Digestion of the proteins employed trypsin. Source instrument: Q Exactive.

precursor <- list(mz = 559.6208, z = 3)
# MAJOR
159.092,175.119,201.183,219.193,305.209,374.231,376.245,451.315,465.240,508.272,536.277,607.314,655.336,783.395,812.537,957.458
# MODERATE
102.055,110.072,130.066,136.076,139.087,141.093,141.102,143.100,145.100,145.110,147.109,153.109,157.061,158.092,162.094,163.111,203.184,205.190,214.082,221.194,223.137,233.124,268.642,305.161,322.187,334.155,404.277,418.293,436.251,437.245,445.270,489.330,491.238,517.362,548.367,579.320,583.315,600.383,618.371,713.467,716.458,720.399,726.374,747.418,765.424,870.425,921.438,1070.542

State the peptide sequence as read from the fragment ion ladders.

The precursor appears at m/z 559.6208 with charge 3+; its neutral mass is 1675.841 Da.

y-ion ladder, read starting at the C-terminus, from H2O plus a proton (19.018):
y1 175.119: +156.101 = R
y2 322.187: +147.068 = F
y3 508.272: +186.085 = W
y4 655.336: +147.064 = F
y5 726.374: +71.038 = A
y6 783.395: +57.021 = G
y7 870.425: +87.030 = S
y8 957.458: +87.033 = S
y9 1070.542: +113.084 = L/I
Remainder from the last y ion to MH+: 606.31 = a gap that this step does not resolve

b series, reading in from the N-terminus, initial value a proton (1.007):
b1 465.240: +464.233 = C(+57.02) with the terminal +304.21
b2 536.277: +71.037 = A
b3 607.314: +71.037 = A
b4 720.399: +113.085 = L/I

So the match is [iTRAQ8plex]-C[Carbamidomethyl]AALSSGAFWFR, and its mass works out to 1675.845 Da. Note that the steps do not separate L from I.

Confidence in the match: 0.99
Peak identities: 175.119 = y1; 322.187 = y2; 508.272 = y3; 655.336 = y4; 726.374 = y5; 783.395 = y6; 870.425 = y7; 957.458 = y8; 1070.542 = y9; 465.240 = b1; 536.277 = b2; 607.314 = b3; 720.399 = b4; 158.092 = y1-NH3; 305.161 = y2-NH3; 491.238 = y3-NH3; 437.245 = a1; 579.320 = a3; 334.155 = int FW; 159.092 = imm W